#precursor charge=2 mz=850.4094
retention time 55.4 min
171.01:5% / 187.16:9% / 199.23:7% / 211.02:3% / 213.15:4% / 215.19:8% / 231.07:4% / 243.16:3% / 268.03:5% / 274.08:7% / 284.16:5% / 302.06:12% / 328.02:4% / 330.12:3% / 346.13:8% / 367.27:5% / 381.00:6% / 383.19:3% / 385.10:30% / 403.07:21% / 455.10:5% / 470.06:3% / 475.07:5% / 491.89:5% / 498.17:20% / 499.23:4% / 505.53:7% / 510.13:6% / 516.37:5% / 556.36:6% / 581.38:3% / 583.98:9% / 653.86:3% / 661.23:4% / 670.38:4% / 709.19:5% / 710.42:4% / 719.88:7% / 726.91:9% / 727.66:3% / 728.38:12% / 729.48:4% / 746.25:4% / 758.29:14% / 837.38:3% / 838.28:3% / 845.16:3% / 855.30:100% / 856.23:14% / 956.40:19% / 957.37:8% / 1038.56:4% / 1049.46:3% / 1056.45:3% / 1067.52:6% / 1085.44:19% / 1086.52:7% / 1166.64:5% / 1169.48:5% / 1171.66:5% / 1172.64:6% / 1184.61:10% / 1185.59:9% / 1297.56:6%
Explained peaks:
346.13  y3
475.07  y4
661.23  y6
758.29  y7
855.30  y8
956.40  y9
1085.44  y10
1184.61  y11
1297.56  y12
302.06  b2
403.07  b3
837.38  y8-H2O
1067.52  y10-H2O
583.98  y11-H2O++
284.16  b2-H2O
385.10  b3-H2O
498.17  b4-H2O
274.08  a2
499.23  b4-H2O isotope
856.23  y8 isotope
957.37  y9 isotope
1086.52  y10 isotope
1185.59  y11 isotope
Rank 1: DWTLVETPPGEEQAK (almost certain)
Modifications: none; Intensity explained: 63%; Protein match: Myosin-binding protein C, slow-type (MYBPC1, Q00872); Protein positions: 35-49; Protein's organism: Homo sapiens; Precursor neutral mass: 1698.804 Da

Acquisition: Material from Homo sapiens was analysed. The sample: material: skeletal muscle biopsy; clinical group: healthy (no neuromuscular disorder); extract: whole tissue protein lysate, tryptic digest. Digestion: trypsin. MS instrument: Orbitrap Fusion Lumos | fragmentation: HCD. Low-resolution MS/MS; allow 0.5 m/z on fragment masses.